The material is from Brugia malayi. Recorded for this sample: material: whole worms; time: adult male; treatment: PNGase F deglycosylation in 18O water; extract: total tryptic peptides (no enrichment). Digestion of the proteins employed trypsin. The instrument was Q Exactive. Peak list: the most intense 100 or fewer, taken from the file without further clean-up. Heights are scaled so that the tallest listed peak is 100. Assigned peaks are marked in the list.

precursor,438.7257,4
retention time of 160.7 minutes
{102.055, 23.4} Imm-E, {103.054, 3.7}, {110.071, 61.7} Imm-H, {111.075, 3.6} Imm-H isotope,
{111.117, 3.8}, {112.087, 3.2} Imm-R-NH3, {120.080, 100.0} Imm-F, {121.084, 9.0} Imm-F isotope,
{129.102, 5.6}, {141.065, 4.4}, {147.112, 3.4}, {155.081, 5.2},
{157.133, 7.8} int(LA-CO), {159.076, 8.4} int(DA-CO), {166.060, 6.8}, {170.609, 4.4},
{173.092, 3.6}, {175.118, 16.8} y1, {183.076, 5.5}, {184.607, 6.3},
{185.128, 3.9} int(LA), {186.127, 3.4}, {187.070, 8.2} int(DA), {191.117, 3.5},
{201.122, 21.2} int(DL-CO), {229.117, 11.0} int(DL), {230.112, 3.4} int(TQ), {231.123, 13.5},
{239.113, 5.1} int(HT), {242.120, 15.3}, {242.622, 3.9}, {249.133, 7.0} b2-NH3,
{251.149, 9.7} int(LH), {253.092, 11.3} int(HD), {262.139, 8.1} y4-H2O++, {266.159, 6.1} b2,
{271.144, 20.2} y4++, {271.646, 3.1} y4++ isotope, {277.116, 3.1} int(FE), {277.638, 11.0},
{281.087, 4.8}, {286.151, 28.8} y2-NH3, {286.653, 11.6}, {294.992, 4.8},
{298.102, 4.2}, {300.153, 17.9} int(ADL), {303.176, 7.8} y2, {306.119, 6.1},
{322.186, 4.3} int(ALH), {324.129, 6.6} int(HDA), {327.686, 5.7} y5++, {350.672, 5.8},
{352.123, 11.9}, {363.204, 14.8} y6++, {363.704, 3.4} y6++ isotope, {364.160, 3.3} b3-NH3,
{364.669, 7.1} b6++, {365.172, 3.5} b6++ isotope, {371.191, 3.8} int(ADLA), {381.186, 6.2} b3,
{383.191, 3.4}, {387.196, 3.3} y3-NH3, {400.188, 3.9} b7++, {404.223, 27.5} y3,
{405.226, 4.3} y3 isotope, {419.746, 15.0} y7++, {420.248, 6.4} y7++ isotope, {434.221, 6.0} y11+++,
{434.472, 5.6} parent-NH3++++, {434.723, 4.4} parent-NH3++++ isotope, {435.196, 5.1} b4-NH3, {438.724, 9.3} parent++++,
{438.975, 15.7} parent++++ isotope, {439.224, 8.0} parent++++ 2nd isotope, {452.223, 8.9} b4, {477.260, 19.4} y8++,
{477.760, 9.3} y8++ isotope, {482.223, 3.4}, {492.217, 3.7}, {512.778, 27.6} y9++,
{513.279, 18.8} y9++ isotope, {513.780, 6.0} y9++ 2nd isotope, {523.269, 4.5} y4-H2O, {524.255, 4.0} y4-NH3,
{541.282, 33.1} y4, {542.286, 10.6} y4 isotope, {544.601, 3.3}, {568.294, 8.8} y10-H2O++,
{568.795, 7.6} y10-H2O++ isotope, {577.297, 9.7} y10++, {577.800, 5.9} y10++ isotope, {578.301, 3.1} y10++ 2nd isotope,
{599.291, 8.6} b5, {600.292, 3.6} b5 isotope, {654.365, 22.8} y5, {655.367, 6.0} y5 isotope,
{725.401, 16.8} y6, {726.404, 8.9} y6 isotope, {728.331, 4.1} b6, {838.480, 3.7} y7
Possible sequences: {"KHDAFEADLALHTQR": 0.99}
Calculated mass: 1750.8751 Da
Precursor mass error: -0.8 ppm
Explained intensity: 83%
Cleavages seen: 13 of 14
Protein's organism: Brugia malayi
Order not shown by the fragments: K1-H2